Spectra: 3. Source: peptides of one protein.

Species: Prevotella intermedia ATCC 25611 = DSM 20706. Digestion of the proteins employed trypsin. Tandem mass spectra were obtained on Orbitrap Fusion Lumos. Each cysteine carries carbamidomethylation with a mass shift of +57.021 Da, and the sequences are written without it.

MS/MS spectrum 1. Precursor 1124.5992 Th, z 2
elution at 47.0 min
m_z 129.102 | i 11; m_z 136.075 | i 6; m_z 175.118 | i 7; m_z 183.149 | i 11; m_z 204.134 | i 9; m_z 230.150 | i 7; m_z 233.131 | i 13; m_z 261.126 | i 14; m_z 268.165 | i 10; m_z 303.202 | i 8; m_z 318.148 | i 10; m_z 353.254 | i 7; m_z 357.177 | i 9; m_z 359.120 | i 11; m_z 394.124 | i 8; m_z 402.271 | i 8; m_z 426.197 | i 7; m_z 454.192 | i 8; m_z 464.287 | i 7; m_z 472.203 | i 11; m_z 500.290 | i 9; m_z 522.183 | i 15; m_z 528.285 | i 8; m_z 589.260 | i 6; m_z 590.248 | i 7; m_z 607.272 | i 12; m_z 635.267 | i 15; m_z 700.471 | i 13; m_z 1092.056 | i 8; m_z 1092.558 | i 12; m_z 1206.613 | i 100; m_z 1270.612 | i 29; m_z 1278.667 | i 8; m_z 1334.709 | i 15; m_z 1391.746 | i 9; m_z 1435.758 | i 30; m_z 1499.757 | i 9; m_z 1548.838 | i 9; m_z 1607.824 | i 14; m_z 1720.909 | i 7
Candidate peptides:
1. M(ox)IGPIISELANDYDGKIVVGK, firm, 99%
Peak annotations:
mz,ion
129.102,y1-H2O
136.075,Imm-Y
204.134,y2
233.131,a2
261.126,b2
268.165,int(IGP)
303.202,y3
318.148,b3
394.124,int(DYD)
402.271,y4
464.287,b5-CH4SO
500.290,a5
528.285,b5
700.471,y7
1278.667,y12
1391.746,y13
1607.824,y15
1720.909,y16
Probably co-isolated: IGADDYITKPFSM(ox)EELVFR/2 at m/z 1124.05, with y1 175.118, b4 357.177, b5 472.203, b6 635.267, y10 1270.612, y12 1499.757

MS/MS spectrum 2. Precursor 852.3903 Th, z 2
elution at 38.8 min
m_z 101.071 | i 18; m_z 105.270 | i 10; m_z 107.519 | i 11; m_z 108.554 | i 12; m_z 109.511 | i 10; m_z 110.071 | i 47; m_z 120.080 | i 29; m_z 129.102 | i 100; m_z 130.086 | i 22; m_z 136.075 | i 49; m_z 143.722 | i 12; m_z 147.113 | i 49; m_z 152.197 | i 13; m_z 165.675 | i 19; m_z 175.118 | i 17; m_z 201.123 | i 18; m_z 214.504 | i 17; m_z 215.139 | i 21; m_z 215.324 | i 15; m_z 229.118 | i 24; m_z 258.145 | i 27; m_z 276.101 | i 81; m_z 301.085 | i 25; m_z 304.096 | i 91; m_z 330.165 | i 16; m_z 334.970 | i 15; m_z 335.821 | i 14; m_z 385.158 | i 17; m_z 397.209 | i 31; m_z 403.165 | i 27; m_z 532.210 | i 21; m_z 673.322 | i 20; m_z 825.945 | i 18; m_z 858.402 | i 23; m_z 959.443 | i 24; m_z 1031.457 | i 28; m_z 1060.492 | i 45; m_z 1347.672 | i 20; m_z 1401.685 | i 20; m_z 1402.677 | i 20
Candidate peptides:
1. (ac)-MEVEITTANFESYK, good, 90%
Peak annotations:
mz,ion
120.080,Imm-F
129.102,y1-H2O
130.086,y1-NH3
136.075,Imm-Y
147.113,y1
397.209,y3
673.322,y5
858.402,y7
959.443,y8
1031.457,b9
1060.492,y9
1401.685,y12
1402.677,y12 isotope

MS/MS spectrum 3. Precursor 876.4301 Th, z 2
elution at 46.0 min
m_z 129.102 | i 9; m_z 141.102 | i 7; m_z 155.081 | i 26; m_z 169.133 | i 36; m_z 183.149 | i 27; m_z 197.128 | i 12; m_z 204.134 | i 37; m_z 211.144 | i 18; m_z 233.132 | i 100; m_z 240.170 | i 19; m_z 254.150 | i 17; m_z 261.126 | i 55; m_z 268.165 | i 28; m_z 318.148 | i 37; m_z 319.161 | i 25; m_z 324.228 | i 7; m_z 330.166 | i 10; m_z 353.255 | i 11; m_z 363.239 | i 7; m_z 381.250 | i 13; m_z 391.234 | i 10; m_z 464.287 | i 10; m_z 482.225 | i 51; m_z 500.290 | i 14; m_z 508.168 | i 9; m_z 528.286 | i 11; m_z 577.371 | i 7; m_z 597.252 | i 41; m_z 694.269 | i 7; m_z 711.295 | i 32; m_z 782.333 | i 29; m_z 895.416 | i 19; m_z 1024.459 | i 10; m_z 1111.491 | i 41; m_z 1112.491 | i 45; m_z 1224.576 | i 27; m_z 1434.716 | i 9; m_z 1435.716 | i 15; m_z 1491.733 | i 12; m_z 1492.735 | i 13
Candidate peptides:
1. M(ox)IGPIISELANDYDGK, firm, 99%
Peak annotations:
mz,ion
129.102,y1-H2O
155.081,int(GP)
183.149,int(PI-CO)
197.128,b2-CH4SO
204.134,y2
211.144,int(PI)
233.132,a2
254.150,b3-CH4SO
261.126,b2
268.165,int(IGP)
318.148,b3
319.161,y3
324.228,int(PII)
330.166,int(ISE)
381.250,int(IGPI)
464.287,b5-CH4SO
482.225,y4
500.290,a5
508.168,int(NDYD)
528.286,b5
577.371,b6-CH4SO
597.252,y5
694.269,y6-NH3
711.295,y6
782.333,y7
895.416,y8
1024.459,y9
1111.491,y10
1112.491,y10 isotope
1224.576,y11
1434.716,y13
1435.716,y13 isotope
1491.733,y14
1492.735,y14 isotope

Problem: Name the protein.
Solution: Thioredoxin (trxA, A0A0H5B082).

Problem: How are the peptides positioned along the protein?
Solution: MEVEITTANFESYK (1-14), MIGPIISELANDYDGK (34-49), MIGPIISELANDYDGKIVVGK (34-54).

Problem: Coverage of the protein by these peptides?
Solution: Out of 104 residues, 35; that is 34%.